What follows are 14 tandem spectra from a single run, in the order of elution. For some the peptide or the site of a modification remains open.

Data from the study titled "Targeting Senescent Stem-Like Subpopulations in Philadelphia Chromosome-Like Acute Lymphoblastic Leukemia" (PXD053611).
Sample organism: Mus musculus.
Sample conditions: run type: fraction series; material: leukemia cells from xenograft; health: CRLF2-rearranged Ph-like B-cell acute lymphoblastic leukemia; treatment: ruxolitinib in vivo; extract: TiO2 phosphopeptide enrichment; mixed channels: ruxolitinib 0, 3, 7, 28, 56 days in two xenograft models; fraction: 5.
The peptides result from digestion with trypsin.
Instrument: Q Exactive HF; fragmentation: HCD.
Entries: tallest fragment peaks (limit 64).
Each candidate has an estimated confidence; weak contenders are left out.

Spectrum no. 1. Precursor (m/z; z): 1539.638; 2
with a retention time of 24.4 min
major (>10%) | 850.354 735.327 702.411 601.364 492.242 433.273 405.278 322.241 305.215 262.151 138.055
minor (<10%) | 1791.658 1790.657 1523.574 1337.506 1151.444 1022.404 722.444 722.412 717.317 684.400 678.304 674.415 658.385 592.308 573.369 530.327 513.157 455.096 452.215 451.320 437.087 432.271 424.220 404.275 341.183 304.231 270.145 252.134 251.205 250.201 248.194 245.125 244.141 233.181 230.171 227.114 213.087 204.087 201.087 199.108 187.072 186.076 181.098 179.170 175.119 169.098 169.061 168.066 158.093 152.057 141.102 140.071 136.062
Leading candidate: [+304.2071]-QPATPTAAES[+79.9663]SEGEGEEGDDGGETESR picked at isotope +1 (35%); alternatively [+304.2071]-QPATPT[+79.9663]AAESSEGEGEEGDDGGETESR picked at isotope +1 (35%); alternatively [+304.2071]-QPATPTAAESS[+79.9663]EGEGEEGDDGGETESR picked at isotope +1 (25%)
Interpreted peaks (best match): y1 at 175.119, y2 at 262.151, y4 at 492.242, y6 at 678.304, y7 at 735.327, y8 at 850.354, y10 at 1022.404, y11 at 1151.444, y13 at 1337.506, y15 at 1523.574, b1 at 433.273, b2 at 530.327, b3 at 601.364, b4 at 702.411, y1-NH3 at 158.093, y2-H2O at 244.141, y2-NH3 at 245.125, y7-H2O at 717.317, b4-H2O at 684.400, a1 at 405.278, a3 at 573.369, a4 at 674.415, PA-CO internal at 141.102, EG-H2O internal at 169.061, PA internal at 169.098, TP-H2O internal at 181.098, EG internal at 187.072, TP internal at 199.108, AE internal at 201.087, PAT-H2O internal at 252.134, PAT internal at 270.145, PTAA internal at 341.183, tag ion at 305.215

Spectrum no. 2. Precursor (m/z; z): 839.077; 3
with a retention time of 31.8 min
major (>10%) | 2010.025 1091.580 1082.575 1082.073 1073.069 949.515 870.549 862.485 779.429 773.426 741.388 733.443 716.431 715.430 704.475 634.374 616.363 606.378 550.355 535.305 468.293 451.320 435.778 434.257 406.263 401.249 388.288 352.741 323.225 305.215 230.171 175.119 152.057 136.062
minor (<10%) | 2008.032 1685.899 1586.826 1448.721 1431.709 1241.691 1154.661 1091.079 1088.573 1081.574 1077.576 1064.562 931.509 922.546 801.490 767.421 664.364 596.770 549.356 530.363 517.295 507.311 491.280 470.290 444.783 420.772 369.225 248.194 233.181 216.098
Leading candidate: [+304.2071]-ETVVESQSSQS[+79.9663]PS[+79.9663]PK[+304.2071]R picked at isotope +1 (80%); alternatively [+304.2071]-ETVVESQSS[+79.9663]QSPS[+79.9663]PK[+304.2071]R picked at isotope +1 (10%); alternatively [+304.2071]-ETVVESQS[+79.9663]SQSPS[+79.9663]PK[+304.2071]R picked at isotope +1 (10%)
Interpreted peaks (best match): y1 at 175.119, y3 at 704.475, y3++ at 352.741, b1 at 434.257, b2 at 535.305, b3 at 634.374, b4 at 733.443, b5 at 862.485, b6 at 949.515, b7 at 1077.576, y5-H3PO4 at 870.549, y5-H3PO4++ at 435.778, b2-H2O at 517.295, b3-H2O at 616.363, b4-H2O at 715.430, b6-H2O at 931.509, b11-H3PO4 at 1448.721, a1 at 406.263, a2 at 507.311, a3 at 606.378, SQ internal at 216.098, PK[+304.2071] internal at 530.363, tag ion at 305.215, b4-H2O isotope at 716.431

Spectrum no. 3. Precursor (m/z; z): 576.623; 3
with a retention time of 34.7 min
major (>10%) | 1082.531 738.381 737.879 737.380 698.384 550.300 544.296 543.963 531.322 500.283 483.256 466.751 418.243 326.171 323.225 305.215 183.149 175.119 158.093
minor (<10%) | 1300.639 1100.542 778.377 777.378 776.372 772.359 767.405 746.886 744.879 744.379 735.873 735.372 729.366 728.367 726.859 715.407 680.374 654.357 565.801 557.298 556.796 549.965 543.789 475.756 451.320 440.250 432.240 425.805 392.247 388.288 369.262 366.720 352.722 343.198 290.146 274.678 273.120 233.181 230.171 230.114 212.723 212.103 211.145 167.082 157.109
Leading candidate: [+304.2071]-SRPSMS[+79.9663]PTPLDR (99%)
Interpreted peaks: y1 at 175.119, y2 at 290.146, y4 at 500.283, y6 at 698.384, b1 at 392.247, b2++ at 274.678, b4++ at 366.720, b5++ at 432.240, b11++ at 777.378, y1-H2O at 157.109, y1-NH3 at 158.093, y2-NH3 at 273.120, y4-NH3 at 483.256, y6-H2O at 680.374, y7-H3PO4 at 767.405, y10-H3PO4 at 1082.531, b2-NH3 at 531.322, b4-NH3 at 715.407, b6-H3PO4++ at 466.751, b8-H3PO4++ at 565.801, precursor-H3PO4+++ at 543.963, PL-CO internal at 183.149, PL internal at 211.145, PLD internal at 326.171, tag ion at 305.215, precursor-H3PO4+++ isotope at 544.296

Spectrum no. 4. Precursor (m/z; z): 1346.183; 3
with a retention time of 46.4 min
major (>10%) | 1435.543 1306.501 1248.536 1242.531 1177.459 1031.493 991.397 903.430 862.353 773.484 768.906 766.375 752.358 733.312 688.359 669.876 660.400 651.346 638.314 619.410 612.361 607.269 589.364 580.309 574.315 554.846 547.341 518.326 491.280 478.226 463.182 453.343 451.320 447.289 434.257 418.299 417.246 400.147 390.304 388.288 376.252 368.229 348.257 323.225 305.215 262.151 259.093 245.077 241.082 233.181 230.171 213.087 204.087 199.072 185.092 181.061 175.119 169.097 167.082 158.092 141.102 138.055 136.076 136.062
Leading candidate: [+304.2071]-IEK[+304.2071]EDDS[+79.9663]EGEES[+79.9663]EEEEEGEEEGS[+79.9663]ESESR (95%)
Interpreted peaks: y1 at 175.119, y2 at 262.151, y4 at 478.226, y5 at 607.269, b1 at 418.299, b2 at 547.341, b4++ at 554.846, b5++ at 612.361, b6++ at 669.876, y1-NH3 at 158.092, y7-H3PO4 at 733.312, y8-H3PO4 at 862.353, y9-H3PO4 at 991.397, y11-H3PO4 at 1177.459, y12-H3PO4 at 1306.501, y13-H3PO4 at 1435.543, b8-H3PO4++ at 768.906, a1 at 390.304, tag ion at 305.215

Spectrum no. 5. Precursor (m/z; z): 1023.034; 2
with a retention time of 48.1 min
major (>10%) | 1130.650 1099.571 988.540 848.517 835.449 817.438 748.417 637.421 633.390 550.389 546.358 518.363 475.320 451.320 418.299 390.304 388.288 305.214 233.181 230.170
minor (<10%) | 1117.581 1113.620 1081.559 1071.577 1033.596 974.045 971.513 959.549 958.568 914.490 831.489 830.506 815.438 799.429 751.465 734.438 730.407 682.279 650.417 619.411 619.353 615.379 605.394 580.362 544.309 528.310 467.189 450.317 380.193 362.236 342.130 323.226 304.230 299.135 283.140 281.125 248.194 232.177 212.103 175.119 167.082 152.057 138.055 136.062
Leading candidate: [+304.2071]-LGAS[+79.9663]N[+0.9840]SPGQPNSVK[+304.2071] (90%)
Interpreted peaks: y1 at 451.320, y2 at 550.389, y3 at 637.421, y4 at 751.465, y5 at 848.517, y7 at 1033.596, y8 at 1130.650, b1 at 418.299, b2 at 475.320, b3 at 546.358, y3-H2O at 619.411, y4-NH3 at 734.438, y5-H2O at 830.506, y5-NH3 at 831.489, y6-H2O at 958.568, y6-NH3 at 959.549, y8-NH3 at 1113.620, b4-H3PO4 at 615.379, b5-H3PO4 at 730.407, b6-H3PO4 at 817.438, b7-H3PO4 at 914.490, b8-H3PO4 at 971.513, b9-H3PO4 at 1099.571, a1 at 390.304, a3 at 518.363, precursor-H3PO4++ at 974.045, PN internal at 212.103, PNS-H2O internal at 281.125, PGQ internal at 283.140, PNS internal at 299.135, PGQP internal at 380.193, tag ion at 305.214

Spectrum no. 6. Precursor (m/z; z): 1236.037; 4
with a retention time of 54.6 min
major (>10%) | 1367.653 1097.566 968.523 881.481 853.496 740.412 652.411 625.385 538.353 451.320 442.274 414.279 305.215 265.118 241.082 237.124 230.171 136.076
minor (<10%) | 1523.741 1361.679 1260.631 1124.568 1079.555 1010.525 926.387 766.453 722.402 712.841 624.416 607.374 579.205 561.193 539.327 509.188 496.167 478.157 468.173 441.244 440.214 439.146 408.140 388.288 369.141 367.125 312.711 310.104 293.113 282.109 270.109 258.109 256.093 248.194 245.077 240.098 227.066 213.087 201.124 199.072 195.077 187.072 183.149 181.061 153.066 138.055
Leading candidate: [+304.2071]-HPINDENQDGVM[+15.9949]HSDGTGNLEEEQES[+79.9663]EGETYEDIDSSK[+304.2071] picked at isotope +2 (35%); alternatively [+304.2071]-HPINDENQDGVM[+15.9949]HS[+79.9663]DGTGNLEEEQESEGETYEDIDSSK[+304.2071] picked at isotope +2 (35%); alternatively [+304.2071]-HPINDENQDGVM[+15.9949]HSDGT[+79.9663]GNLEEEQESEGETYEDIDSSK[+304.2071] picked at isotope +2 (20%)
Interpreted peaks (best match): y1 at 451.320, y2 at 538.353, y3 at 625.385, y4 at 740.412, y5 at 853.496, y6 at 968.523, y7 at 1097.566, y8 at 1260.631, y9 at 1361.679, b1 at 442.274, b2 at 539.327, b3 at 652.411, b4 at 766.453, b5 at 881.481, b5++ at 441.244, b6 at 1010.525, b7 at 1124.568, b9 at 1367.653, b10++ at 712.841, b11 at 1523.741, y3-H2O at 607.374, y4-H2O at 722.402, y7-H2O at 1079.555, a1 at 414.279, a3 at 624.416, EG internal at 187.072, DE-H2O internal at 227.066, TY-CO internal at 237.124, EQ-H2O internal at 240.098, DE internal at 245.077, EQ internal at 258.109, TY internal at 265.118, YE internal at 293.113, YED internal at 408.140, PIND internal at 440.214, TYED internal at 509.188, Imm-Y at 136.076, tag ion at 305.215

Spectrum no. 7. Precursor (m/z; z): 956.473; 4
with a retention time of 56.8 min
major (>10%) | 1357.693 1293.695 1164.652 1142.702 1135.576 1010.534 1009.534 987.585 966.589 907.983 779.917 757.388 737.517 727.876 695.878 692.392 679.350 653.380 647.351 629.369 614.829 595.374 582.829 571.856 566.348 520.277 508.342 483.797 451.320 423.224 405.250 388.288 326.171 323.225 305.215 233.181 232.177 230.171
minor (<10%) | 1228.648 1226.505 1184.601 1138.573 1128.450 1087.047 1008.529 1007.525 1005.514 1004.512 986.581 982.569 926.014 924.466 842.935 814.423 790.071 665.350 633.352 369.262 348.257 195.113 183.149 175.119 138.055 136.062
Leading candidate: [+304.2071]-K[+304.2071]NDM[+15.9949]DEPPPLDYGS[+79.9663]GEDDGK[+304.2071]SDK[+304.2071] picked at isotope +1 (99%)
Interpreted peaks: y1 at 451.320, y2 at 566.348, y3 at 653.380, y5 at 1142.702, y5++ at 571.856, y6++ at 629.369, y9++ at 779.917, y9+++ at 520.277, b1 at 737.517, b1++ at 369.262, b3 at 966.589, b3++ at 483.797, b5 at 1228.648, b5++ at 614.829, b6 at 1357.693, b6++ at 679.350, b7++ at 727.876, y10-H3PO4++ at 814.423, y11-H3PO4++ at 842.935, y12-H3PO4++ at 924.466, y15-H3PO4++ at 1087.047, y16-H3PO4++ at 1135.576, b5-CH4SO at 1164.652, b6-CH4SO at 1293.695, PP internal at 195.113, PLD internal at 326.171, PPPL internal at 405.250, PPLD internal at 423.224, DGK[+304.2071]S internal at 692.392, tag ion at 305.215

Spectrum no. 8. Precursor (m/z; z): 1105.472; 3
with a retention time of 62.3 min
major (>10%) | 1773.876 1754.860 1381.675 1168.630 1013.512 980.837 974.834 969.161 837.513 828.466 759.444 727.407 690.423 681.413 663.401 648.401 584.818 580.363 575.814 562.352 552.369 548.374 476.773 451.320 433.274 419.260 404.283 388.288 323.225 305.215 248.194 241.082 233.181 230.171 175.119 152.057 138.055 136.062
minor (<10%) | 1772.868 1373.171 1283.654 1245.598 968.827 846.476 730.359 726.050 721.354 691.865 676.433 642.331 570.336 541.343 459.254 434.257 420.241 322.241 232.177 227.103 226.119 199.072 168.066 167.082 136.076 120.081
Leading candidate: [+304.2071]-QTRS[+79.9663]SGS[+79.9663]ET[+79.9663]EQVVDFS[+79.9663]DRETK[+304.2071] (50%); alternatively [+304.2071]-QTRSS[+79.9663]GS[+79.9663]ET[+79.9663]EQVVDFS[+79.9663]DRETK[+304.2071] (25%); alternatively [+304.2071]-QTRS[+79.9663]S[+79.9663]GS[+79.9663]ETEQVVDFS[+79.9663]DRETK[+304.2071] (10%); alternatively [+304.2071]-QTRS[+79.9663]S[+79.9663]GSET[+79.9663]EQVVDFS[+79.9663]DRETK[+304.2071] (5%)
Interpreted peaks (best match): y1 at 451.320, y2 at 552.369, y3 at 681.413, y4 at 837.513, y4++ at 419.260, y5++ at 476.773, b1 at 433.274, b3 at 690.423, y3-H2O at 663.401, y7-H3PO4 at 1168.630, y7-H3PO4++ at 584.818, y8-H3PO4 at 1283.654, y8-H3PO4++ at 642.331, y9-H3PO4++ at 691.865, b4-H3PO4 at 759.444, b5-H3PO4 at 846.476, Imm-F at 120.081, tag ion at 305.215

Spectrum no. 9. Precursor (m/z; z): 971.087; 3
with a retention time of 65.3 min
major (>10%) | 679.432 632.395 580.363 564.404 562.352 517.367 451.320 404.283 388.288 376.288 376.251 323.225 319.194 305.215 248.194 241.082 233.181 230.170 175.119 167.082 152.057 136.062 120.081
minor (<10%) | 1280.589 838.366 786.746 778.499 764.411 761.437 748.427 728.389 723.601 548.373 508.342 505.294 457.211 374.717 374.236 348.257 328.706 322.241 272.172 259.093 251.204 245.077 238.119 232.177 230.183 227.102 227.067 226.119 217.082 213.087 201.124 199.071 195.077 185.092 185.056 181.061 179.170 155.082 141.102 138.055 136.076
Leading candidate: [+304.2071]-VLDEEGS[+79.9663]EREFEEDS[+79.9663]DEK[+304.2071] picked at isotope +1 (90%)
Interpreted peaks: y1 at 451.320, y2 at 580.363, b1 at 404.283, b2 at 517.367, b3 at 632.395, b4 at 761.437, y2-H2O at 562.352, y4-H3PO4 at 764.411, a1 at 376.288, Imm-F at 120.081, tag ion at 305.215

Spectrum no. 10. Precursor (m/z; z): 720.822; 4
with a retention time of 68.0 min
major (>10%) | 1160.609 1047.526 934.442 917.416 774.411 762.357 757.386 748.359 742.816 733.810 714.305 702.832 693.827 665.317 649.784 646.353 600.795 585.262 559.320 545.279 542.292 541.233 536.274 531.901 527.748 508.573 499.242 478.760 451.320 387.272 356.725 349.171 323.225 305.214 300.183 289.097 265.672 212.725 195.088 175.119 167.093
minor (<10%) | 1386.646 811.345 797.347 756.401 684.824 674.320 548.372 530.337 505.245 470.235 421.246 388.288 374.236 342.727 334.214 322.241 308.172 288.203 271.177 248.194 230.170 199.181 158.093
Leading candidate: [+304.2071]-S[+79.9663]RS[+79.9663]IEDDEEGHLIC[+57.0215]QSGDVLR picked at isotope +1 (99%)
Interpreted peaks: y1 at 175.119, y2 at 288.203, y3 at 387.272, y5 at 559.320, y6 at 646.353, y7 at 774.411, y8 at 934.442, y9 at 1047.526, y10 at 1160.609, y1-NH3 at 158.093, y2-NH3 at 271.177, y5-NH3 at 542.292, y7-H2O at 756.401, y7-NH3 at 757.386, y8-NH3 at 917.416, b2-H3PO4 at 530.337, b2-H3PO4++ at 265.672, b3-H3PO4++ at 349.171, b5-H3PO4++ at 470.235, b6-H3PO4++ at 527.748, b7-H3PO4++ at 585.262, b8-H3PO4++ at 649.784, b9-H3PO4++ at 714.305, b10-H3PO4++ at 742.816, b11-H3PO4++ at 811.345, GH-CO internal at 167.093, GH internal at 195.088, C[+57.0215]Q internal at 289.097, GHL internal at 308.172, tag ion at 305.214

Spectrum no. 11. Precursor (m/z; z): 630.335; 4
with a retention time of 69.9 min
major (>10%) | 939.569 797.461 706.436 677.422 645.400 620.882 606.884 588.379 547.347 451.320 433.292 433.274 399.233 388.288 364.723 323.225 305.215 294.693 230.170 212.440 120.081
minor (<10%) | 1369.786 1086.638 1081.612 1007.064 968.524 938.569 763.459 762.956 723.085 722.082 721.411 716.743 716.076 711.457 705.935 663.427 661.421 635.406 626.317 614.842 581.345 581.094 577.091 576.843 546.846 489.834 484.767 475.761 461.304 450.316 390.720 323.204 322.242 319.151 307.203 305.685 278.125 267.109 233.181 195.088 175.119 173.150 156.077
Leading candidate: [+304.2071]-QK[+304.2071]LDFIGNS[+79.9663]T[+79.9663]GHK[+304.2071] picked at isotope +1 (99%)
Interpreted peaks: y1 at 451.320, y2 at 588.379, y2++ at 294.693, y3 at 645.400, y3++ at 323.204, b1 at 433.274, b2++ at 433.292, b3++ at 489.834, b4++ at 547.347, b5++ at 620.882, b6++ at 677.422, b7++ at 705.935, b8++ at 762.956, y4-H3PO4++ at 364.723, b9-H3PO4++ at 797.461, GH internal at 195.088, K[+304.2071]LD internal at 661.421, Imm-F at 120.081, tag ion at 305.215, b7++ isotope at 706.436, b8++ isotope at 763.459

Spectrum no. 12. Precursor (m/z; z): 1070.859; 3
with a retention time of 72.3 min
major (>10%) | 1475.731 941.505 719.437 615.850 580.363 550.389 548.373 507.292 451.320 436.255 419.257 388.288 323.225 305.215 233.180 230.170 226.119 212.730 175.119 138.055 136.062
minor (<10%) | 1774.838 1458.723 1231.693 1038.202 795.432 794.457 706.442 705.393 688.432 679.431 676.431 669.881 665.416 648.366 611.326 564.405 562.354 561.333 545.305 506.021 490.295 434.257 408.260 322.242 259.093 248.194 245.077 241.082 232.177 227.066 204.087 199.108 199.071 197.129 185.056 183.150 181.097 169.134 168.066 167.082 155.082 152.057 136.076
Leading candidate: [+304.2071]-NAASFPLRS[+79.9663]PQPVC[+57.0215]S[+79.9663]PAGSDGTPK[+304.2071] picked at isotope +1 (60%); alternatively [+304.2071]-NAASFPLRS[+79.9663]PQPVC[+57.0215]SPAGS[+79.9663]DGTPK[+304.2071] picked at isotope +1 (15%); alternatively anything else (25%)
Interpreted peaks (best match): y1 at 451.320, y2 at 548.373, y4 at 706.442, b1 at 419.257, b2 at 490.295, b3 at 561.333, b4 at 648.366, b5 at 795.432, y4-H2O at 688.432, b9-H3PO4++ at 615.850, PAG internal at 226.119, tag ion at 305.215

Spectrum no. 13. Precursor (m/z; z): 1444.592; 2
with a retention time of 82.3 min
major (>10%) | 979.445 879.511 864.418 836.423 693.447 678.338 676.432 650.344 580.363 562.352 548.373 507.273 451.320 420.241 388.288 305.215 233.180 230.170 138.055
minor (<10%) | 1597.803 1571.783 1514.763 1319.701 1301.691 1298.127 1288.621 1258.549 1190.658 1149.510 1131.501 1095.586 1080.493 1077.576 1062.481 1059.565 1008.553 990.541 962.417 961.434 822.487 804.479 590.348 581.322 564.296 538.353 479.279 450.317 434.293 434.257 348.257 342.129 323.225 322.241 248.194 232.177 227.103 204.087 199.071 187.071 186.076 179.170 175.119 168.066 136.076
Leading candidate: [+304.2071]-DSGNWDTS[+79.9663]GS[+79.9663]ELS[+79.9663]EGELEK[+304.2071] (95%)
Interpreted peaks: y1 at 451.320, y2 at 580.363, y3 at 693.447, y4 at 822.487, y5 at 879.511, y6 at 1008.553, b1 at 420.241, b2 at 507.273, b3 at 564.296, b4 at 678.338, b5 at 864.418, b6 at 979.445, b7 at 1080.493, y1-NH3 at 434.293, y2-H2O at 562.352, y4-H2O at 804.479, y6-H2O at 990.541, y7-H3PO4 at 1077.576, y8-H3PO4 at 1190.658, y9-H3PO4 at 1319.701, b6-H2O at 961.434, b6-NH3 at 962.417, b7-H2O at 1062.481, b8-H3PO4 at 1149.510, a2 at 479.279, a4 at 650.344, a5 at 836.423, EG internal at 187.071, tag ion at 305.215

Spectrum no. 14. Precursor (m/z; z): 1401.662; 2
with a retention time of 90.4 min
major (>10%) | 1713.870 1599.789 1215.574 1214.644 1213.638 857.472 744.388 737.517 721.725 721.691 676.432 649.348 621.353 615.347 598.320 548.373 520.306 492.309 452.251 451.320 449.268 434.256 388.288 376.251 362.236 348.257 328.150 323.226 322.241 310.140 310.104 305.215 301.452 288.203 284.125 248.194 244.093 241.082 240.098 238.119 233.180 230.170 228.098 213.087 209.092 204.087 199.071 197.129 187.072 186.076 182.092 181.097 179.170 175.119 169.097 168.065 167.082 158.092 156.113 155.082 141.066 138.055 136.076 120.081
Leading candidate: [+304.2071]-GSAEGTS[+79.9663]DLEQEGLGEIEPTEIR picked at isotope +1 (65%); alternatively [+304.2071]-GSAEGT[+79.9663]SDLEQEGLGEIEPTEIR picked at isotope +1 (30%)
Interpreted peaks (best match): y1 at 175.119, y2 at 288.203, y5 at 615.347, y6 at 744.388, y7 at 857.472, y11 at 1213.638, y14 at 1599.789, b1 at 362.236, b2 at 449.268, b3 at 520.306, b4 at 649.348, y1-NH3 at 158.092, y5-NH3 at 598.320, a3 at 492.309, a4 at 621.353, EPT-H2O internal at 310.140, EPT internal at 328.150, tag ion at 305.215, y11 isotope at 1214.644